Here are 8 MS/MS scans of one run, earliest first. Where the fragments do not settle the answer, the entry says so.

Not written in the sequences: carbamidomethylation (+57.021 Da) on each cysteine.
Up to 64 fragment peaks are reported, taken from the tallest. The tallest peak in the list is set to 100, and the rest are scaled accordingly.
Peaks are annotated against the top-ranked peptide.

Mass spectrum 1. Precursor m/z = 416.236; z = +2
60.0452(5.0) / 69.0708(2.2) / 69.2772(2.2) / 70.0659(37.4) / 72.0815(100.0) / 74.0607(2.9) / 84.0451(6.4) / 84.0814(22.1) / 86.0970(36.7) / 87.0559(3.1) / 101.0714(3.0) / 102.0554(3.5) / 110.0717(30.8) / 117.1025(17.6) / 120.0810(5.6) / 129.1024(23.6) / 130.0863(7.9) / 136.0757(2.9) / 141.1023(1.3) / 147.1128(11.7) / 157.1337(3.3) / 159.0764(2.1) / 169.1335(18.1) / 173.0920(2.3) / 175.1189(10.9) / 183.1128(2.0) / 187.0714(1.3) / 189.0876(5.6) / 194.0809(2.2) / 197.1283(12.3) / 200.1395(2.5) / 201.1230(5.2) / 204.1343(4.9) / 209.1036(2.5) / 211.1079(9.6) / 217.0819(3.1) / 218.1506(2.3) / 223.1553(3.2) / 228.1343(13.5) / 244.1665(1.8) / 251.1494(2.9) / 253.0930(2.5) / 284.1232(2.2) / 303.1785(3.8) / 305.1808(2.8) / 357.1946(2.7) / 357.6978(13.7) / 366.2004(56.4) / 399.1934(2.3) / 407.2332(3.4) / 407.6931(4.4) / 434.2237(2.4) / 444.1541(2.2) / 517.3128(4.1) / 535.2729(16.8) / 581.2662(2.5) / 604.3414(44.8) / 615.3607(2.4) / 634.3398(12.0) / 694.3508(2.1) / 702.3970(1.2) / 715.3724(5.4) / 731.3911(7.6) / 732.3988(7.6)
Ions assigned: 147.11 = y(1)+ +K, 218.15 = y(2)+ +A, 305.18 = y(3)+ +S, 434.22 = y(4)+ +E, 535.27 = y(5)+ +T, 634.34 = y(6)+ +V, 731.39 = y(7)+ +P, 366.20 = y(7)++, 197.13 = b(2)+ +VP, 129.10 = y(1)-H2O+, 130.09 = y(1)-NH3+, 200.14 = y(2)-H2O+, 201.12 = y(2)-NH3+, 209.10 = y(4)-NH3++, 357.19 = y(7)-H2O++, 169.13 = a(2)+, 159.08 = int(SA), 189.09 = int(ES-CO), 217.08 = int(ES), 60.05 = immonium S, 70.07 = immonium P, 72.08 = immonium V, 74.06 = immonium T, 84.05 = immonium E-H2O, 84.08 = immonium K-NH3, 102.06 = immonium E, 357.70 = y(7)-H2O++ isotope, 732.40 = y(7)+ isotope
Putative peptide: VPVTESAK selected as M+1
Posterior probability: 99%
Cleavages seen: 7 of 7

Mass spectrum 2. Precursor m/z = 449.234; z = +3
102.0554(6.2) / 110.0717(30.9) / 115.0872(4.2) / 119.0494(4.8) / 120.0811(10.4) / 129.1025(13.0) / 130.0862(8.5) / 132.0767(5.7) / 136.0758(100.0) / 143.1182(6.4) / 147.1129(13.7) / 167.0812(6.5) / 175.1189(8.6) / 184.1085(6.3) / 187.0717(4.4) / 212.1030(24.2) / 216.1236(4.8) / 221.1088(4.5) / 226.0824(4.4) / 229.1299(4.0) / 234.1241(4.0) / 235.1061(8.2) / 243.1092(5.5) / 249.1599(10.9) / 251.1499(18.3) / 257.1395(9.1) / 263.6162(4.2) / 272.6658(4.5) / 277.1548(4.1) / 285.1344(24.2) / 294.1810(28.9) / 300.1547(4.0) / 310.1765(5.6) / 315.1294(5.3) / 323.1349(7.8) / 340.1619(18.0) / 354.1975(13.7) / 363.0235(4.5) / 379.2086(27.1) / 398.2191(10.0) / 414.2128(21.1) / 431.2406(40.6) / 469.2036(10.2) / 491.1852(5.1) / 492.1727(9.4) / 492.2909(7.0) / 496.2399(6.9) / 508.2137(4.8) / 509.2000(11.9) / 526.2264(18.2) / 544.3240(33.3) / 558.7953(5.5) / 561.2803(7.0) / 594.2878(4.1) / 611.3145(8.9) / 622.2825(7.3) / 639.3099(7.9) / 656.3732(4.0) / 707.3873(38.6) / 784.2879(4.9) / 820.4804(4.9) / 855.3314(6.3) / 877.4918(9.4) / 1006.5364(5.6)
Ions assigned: 147.11 = y(1)+ +K, 294.18 = y(2)+ +F, 431.24 = y(3)+ +H, 216.12 = y(3)++, 544.32 = y(4)+ +L, 272.67 = y(4)++, 707.39 = y(5)+ +Y, 354.20 = y(5)++, 877.49 = y(7)+ +GL, 1006.54 = y(8)+ +E, 212.10 = b(2)+ +PN, 340.16 = b(3)+ +Q, 469.20 = b(4)+ +E, 526.23 = b(5)+ +G, 639.31 = b(6)+ +L, 129.10 = y(1)-H2O+, 130.09 = y(1)-NH3+, 277.15 = y(2)-NH3+, 414.21 = y(3)-NH3+, 558.80 = y(9)-H2O++, 323.13 = b(3)-NH3+, 508.21 = b(5)-H2O+, 509.20 = b(5)-NH3+, 622.28 = b(6)-NH3+, 184.11 = a(2)+, 611.31 = a(6)+, 187.07 = int(EG), 243.11 = int(NQ), 251.15 = int(LH), 257.14 = int(HF-CO), 285.13 = int(HF), 300.15 = int(EGL), 315.13 = int(QEG), 398.22 = int(LHF), 561.28 = int(YLHF), 102.06 = immonium E, 110.07 = immonium H, 120.08 = immonium F, 136.08 = immonium Y
Putative peptide: PNQEGLYLHFK
Posterior probability: 99%
Cleavages seen: 9 of 10

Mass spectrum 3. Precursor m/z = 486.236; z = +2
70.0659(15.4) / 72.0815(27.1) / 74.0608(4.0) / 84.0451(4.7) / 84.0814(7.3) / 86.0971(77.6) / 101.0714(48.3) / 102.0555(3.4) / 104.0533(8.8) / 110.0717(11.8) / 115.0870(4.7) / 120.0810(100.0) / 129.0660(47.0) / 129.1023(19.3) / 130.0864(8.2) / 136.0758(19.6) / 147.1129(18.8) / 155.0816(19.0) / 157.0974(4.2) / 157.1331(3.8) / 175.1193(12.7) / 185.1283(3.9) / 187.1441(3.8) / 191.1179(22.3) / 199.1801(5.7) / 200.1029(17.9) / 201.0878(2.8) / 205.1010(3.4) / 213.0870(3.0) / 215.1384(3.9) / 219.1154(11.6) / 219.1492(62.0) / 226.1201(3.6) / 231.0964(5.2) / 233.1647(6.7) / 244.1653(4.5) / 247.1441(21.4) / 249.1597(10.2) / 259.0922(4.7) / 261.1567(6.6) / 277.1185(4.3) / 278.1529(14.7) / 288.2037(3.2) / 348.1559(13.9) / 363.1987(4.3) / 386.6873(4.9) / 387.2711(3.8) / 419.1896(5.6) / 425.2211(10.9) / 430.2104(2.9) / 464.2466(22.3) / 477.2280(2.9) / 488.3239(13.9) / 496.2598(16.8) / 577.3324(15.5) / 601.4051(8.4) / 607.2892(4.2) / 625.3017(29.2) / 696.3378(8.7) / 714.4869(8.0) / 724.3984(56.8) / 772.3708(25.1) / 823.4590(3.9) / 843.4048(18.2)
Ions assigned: none
Putative peptide: no confident match

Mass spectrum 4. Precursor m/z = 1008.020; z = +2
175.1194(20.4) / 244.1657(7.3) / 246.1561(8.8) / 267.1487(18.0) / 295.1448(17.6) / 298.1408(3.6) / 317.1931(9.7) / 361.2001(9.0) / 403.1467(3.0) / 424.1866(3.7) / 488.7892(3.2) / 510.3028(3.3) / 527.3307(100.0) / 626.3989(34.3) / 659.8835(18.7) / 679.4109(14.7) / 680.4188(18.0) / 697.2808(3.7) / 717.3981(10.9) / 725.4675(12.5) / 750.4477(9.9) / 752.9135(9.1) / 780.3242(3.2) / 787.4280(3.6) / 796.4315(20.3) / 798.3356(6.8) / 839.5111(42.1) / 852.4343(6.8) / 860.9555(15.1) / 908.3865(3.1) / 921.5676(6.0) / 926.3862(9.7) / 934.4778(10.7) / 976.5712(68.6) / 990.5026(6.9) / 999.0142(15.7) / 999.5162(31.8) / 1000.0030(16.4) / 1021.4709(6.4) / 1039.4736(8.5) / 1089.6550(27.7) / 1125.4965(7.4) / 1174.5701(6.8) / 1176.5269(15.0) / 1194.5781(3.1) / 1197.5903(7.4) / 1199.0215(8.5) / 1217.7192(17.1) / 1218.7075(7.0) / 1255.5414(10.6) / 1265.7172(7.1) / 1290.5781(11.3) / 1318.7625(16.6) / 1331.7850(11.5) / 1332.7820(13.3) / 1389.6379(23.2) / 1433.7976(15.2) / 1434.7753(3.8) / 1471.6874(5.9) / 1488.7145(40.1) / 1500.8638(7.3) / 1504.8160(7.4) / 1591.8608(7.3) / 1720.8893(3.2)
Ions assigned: none
Putative peptide: unknown

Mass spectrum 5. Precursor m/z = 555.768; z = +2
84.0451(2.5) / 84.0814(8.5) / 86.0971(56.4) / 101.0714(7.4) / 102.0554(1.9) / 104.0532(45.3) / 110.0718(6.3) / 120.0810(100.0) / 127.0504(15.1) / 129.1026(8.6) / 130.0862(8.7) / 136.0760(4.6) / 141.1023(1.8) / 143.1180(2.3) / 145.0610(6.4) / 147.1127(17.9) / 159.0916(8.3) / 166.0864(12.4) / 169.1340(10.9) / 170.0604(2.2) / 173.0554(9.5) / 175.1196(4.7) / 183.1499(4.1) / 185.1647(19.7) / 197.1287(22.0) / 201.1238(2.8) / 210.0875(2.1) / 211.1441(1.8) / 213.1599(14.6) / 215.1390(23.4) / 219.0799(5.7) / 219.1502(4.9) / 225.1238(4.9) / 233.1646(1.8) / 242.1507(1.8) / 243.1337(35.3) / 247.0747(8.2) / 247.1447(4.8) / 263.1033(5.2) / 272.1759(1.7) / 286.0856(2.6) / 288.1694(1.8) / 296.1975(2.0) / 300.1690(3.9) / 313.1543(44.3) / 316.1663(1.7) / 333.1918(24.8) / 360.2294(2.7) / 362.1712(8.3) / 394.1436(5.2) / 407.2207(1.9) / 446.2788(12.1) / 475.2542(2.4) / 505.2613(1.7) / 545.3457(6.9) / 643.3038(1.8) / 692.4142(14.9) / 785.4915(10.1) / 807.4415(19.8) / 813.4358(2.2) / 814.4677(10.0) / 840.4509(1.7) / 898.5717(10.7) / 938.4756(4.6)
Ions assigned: 147.11 = y(1)+ +K, 333.19 = y(2)+ +W, 446.28 = y(3)+ +L, 545.35 = y(4)+ +V, 692.41 = y(5)+ +F, 807.44 = y(6)+ +D, 938.48 = y(7)+ +M, 173.06 = b(2)+ +GD, 129.10 = y(1)-H2O+, 130.09 = y(1)-NH3+, 316.17 = y(2)-NH3+, 286.09 = b(3)-H2O+, 145.06 = a(2)+, 185.16 = int(VL-CO), 213.16 = int(VL), 219.08 = int(DM-CO), 219.15 = int(FV-CO), 247.07 = int(DM), 247.14 = int(FV), 263.10 = int(DF), 272.18 = int(LW-CO), 300.17 = int(LW), 360.23 = int(FVL), 362.17 = int(DFV), 394.14 = int(MDF), 475.25 = int(DFVL), 84.08 = immonium K-NH3, 86.10 = immonium L/I, 104.05 = immonium M, 120.08 = immonium F, 159.09 = immonium W
Putative peptide: GDMDFVLWK
Posterior probability: 99%
Cleavages seen: 7 of 8

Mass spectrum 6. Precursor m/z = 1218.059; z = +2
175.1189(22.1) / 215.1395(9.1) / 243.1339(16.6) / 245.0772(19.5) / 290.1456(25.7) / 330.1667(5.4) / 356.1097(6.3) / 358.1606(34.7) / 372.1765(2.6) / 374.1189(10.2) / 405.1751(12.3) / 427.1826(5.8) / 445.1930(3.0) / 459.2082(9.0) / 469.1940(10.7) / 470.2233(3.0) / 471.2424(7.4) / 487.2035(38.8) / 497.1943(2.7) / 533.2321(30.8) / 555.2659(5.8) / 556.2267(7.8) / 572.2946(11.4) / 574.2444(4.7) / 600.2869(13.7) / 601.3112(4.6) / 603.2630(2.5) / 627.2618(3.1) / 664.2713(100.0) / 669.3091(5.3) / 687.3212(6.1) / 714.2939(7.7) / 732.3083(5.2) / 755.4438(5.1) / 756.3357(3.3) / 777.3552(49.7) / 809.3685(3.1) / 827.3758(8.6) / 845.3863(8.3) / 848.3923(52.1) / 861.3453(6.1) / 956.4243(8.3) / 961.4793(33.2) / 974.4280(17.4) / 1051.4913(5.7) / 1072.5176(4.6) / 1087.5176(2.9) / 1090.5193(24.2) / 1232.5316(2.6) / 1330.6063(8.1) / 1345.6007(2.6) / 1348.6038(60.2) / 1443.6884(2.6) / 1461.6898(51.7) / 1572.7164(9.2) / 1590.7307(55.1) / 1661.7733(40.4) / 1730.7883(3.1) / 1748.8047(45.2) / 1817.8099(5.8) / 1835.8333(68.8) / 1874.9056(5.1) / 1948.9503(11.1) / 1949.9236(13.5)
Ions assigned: none
Putative peptide: not identified

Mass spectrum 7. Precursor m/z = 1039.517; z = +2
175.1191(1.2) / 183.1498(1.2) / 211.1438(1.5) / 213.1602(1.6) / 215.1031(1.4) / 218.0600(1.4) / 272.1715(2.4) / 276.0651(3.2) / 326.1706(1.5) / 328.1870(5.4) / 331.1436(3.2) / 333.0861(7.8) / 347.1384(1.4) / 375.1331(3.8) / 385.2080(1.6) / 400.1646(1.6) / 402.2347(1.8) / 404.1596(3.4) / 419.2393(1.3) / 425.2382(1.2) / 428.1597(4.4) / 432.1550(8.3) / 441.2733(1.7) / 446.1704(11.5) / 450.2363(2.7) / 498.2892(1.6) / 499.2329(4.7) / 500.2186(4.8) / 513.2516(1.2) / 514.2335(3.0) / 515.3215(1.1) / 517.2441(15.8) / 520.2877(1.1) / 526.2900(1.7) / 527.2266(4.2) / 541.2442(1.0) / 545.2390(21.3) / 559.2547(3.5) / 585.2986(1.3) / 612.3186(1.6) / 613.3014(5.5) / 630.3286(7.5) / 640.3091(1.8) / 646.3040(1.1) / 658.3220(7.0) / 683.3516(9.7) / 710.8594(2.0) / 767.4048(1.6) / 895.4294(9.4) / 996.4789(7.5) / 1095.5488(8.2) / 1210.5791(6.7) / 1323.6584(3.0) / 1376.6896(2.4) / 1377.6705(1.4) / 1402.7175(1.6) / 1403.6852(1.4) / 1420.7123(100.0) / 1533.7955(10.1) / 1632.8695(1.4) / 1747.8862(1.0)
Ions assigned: none
Putative peptide: none found

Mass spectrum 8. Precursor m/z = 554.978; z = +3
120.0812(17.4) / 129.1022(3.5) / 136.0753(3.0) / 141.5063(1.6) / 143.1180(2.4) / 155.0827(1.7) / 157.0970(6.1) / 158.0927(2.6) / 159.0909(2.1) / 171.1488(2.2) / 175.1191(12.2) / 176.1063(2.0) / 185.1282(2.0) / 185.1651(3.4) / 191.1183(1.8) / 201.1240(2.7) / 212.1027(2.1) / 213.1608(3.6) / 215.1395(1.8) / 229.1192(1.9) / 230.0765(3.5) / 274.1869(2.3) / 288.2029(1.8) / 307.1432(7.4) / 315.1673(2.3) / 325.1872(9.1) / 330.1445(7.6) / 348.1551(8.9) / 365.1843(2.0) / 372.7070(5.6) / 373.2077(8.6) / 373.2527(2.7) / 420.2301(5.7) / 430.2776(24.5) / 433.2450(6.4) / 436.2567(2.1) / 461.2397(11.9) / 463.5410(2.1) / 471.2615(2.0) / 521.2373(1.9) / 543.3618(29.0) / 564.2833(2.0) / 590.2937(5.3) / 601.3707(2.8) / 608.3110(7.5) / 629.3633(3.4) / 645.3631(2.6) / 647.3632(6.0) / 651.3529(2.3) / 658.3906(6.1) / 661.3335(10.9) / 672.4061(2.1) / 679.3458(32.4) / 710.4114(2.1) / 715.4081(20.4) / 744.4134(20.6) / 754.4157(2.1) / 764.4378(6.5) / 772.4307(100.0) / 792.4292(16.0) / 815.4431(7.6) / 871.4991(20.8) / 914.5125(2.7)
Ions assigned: 175.12 = y(1)+ +R, 274.19 = y(2)+ +V, 373.25 = y(3)+ +V, 430.28 = y(4)+ +G, 543.36 = y(5)+ +L, 658.39 = y(6)+ +D, 715.41 = y(7)+ +G, 772.43 = y(8)+ +G, 871.50 = y(9)+ +V, 436.26 = y(9)++, 348.16 = b(3)+ +PSY, 461.24 = b(4)+ +L, 608.31 = b(5)+ +F, 679.35 = b(6)+ +A, 792.43 = b(7)+ +L, 158.09 = y(1)-NH3+, 754.42 = y(8)-H2O+, 330.14 = b(3)-H2O+, 590.29 = b(5)-H2O+, 661.33 = b(6)-H2O+, 157.10 = a(2)+, 433.25 = a(4)+, 651.35 = a(6)+, 764.44 = a(7)+, 185.13 = int(AL), 185.17 = int(LV-CO), 201.12 = int(DL-CO), 213.16 = int(LV), 229.12 = int(DL), 230.08 = int(GGD), 120.08 = immonium F, 136.08 = immonium Y
Putative peptide: PSYLFALVGGDLGVVR
Posterior probability: 99%
Cleavages seen: 13 of 15

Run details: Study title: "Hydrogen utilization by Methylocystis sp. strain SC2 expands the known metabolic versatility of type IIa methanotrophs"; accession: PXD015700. Species: Methylocystis hydrogenophila. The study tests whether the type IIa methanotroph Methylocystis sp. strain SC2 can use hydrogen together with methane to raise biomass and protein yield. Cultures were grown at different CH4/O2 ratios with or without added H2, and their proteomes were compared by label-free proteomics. Experimental condition: strain: SC2; material: cells. The digesting enzyme was trypsin. The data come from Q Exactive.